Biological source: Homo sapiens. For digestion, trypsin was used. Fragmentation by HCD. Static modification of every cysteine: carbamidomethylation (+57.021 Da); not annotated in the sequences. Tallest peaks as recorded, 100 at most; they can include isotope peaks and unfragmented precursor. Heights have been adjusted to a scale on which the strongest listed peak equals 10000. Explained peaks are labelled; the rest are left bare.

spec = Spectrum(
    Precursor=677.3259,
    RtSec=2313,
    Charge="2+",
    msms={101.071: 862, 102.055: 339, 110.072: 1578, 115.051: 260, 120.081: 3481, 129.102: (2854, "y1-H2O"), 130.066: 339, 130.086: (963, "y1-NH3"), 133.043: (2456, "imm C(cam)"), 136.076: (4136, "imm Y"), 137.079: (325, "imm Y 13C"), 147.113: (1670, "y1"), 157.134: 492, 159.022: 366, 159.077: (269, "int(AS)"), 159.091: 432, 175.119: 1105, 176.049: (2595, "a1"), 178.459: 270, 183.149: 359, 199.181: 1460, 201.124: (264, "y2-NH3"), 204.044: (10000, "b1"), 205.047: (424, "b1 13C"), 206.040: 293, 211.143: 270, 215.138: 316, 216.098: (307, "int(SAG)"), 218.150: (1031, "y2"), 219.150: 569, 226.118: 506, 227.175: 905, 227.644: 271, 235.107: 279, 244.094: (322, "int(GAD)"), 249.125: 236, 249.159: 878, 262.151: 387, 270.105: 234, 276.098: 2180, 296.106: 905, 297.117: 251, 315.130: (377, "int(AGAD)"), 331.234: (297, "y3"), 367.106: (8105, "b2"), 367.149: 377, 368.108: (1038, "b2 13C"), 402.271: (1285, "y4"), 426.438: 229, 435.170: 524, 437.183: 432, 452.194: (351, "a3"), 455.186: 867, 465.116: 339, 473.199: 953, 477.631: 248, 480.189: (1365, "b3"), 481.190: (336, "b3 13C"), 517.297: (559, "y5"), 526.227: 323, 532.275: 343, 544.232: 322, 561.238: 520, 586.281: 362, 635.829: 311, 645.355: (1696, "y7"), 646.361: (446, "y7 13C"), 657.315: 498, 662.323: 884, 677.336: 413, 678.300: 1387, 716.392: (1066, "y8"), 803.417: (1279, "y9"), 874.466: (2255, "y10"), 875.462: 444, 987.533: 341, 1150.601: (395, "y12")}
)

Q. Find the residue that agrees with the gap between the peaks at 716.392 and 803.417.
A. Taking the difference yields 87.025, in agreement with serine (S), residue mass 87.032.

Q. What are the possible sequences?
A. [+43.0058]-CYIASAGADALAK
P(correct): 99%

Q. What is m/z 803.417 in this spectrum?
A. Peak at m/z 803.417, assigned y9: the last 9 residues (SAGADALAK), charge 1+.